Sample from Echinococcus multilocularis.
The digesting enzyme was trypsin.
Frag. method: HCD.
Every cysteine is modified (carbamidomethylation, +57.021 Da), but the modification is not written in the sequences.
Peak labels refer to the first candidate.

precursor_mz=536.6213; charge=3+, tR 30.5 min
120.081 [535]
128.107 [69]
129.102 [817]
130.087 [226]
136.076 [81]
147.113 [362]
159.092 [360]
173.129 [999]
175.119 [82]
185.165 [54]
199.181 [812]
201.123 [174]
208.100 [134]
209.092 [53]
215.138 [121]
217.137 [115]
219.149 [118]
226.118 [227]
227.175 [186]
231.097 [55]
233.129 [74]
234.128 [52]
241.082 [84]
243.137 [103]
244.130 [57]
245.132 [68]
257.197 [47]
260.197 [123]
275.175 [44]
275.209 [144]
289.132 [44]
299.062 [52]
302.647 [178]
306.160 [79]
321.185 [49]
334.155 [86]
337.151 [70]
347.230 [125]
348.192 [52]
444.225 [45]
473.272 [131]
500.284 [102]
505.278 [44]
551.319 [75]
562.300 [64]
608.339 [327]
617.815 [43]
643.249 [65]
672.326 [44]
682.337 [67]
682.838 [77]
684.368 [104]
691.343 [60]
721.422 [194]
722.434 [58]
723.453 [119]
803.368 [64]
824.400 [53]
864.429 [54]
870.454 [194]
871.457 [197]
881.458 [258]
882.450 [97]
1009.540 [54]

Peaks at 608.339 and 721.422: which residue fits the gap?
For a gap of 113.083, the match is leucine or isoleucine (L/I), with residue mass 113.084.

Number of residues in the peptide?
Length: 14 residues.

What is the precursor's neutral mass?
1606.842 Da, i.e. (m/z − 1.00728) × 3.

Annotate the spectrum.
120.081	Imm-F
129.102	y1-H2O+
130.087	y1-NH3+
147.113	y1+
199.181	a2+
227.175	b2+
260.197	y2+
347.230	y3+
348.192	int FSL
505.278	y9++
551.319	y5+
562.300	y10++
608.339	y6+
617.815	y11-H2O++
682.337	y12-H2O++
682.838	y12-H2O++ isotope
691.343	y12++
721.422	y7+
864.429	y8-NH3+
881.458	y8+
1009.540	y9+

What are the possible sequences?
{"LLEENKCLGGFSLK": 0.99}

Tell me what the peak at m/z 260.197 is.
For m/z 260.197, the assignment is y2+: the last 2 residues (LK), charge 1+.

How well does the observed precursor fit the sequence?
By calculation the m/z is 536.6202, which means an error of +2.0 ppm.